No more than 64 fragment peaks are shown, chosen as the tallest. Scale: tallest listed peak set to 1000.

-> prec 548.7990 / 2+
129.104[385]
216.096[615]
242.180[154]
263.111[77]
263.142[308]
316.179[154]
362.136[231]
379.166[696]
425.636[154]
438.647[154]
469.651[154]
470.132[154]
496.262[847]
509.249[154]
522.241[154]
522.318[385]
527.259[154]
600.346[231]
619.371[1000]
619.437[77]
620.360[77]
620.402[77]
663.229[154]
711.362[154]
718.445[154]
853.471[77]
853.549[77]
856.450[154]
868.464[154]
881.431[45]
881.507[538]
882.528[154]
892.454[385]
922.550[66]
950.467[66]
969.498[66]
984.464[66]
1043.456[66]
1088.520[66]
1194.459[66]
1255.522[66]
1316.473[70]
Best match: SQYVPPHLR, 98%
PTMs: none
Molecular formula: C50H77N15O13
Calculated mass: 1095.5825 Da
Precursor error: +0.8 ppm
Explained intensity: 43%
Peaks accounted for: 522.318 (y4); 619.371 (y5); 718.445 (y6); 881.507 (y7); 216.096 (b2); 379.166 (b3); 362.136 (b3-NH3); 263.142 (YV internal)

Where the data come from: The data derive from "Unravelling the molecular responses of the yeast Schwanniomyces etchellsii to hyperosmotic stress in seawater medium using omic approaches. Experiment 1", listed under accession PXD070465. Sample details: organism: Schwanniomyces etchellsii; strain: CECT 11406; material: yeast cells. Cleavage enzyme: trypsin. MS/MS acquired on TripleTOF 6600+.